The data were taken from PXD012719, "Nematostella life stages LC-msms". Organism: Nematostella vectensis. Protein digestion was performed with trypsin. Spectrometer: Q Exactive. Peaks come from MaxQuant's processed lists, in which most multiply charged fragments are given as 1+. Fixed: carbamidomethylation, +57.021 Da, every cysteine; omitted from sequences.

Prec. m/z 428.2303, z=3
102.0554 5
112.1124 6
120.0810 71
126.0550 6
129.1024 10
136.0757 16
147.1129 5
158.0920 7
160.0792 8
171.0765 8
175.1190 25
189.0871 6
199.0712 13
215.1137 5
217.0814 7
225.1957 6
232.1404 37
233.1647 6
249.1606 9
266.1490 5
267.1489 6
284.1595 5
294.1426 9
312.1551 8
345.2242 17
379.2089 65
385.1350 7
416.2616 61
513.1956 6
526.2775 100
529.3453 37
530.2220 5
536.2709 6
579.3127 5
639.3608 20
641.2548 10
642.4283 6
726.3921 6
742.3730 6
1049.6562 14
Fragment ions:
* 158.0920 = y1-NH3
* 175.1190 = y1
* 345.2242 = y3
* 385.1350 = b4
* 416.2616 = y4
* 513.1956 = b5
* 529.3453 = y5
* 641.2548 = b6
* 642.4283 = y6
Best match: GPDDQQLLAGIR
Chance of being right: 95%
Next best: n/a
Modified residues: none
Molecular formula: C54H91N17O19
Explained intensity: 27%
Cleavages seen: 7 of 11
From protein: Uncharacterized protein (NEMVEDRAFT_v1g238706, A7RJ98)
Organism: Nematostella vectensis
Precursor neutral mass: 1281.669 Da
Residues whose order the peaks leave open: G1-D4, G10-I11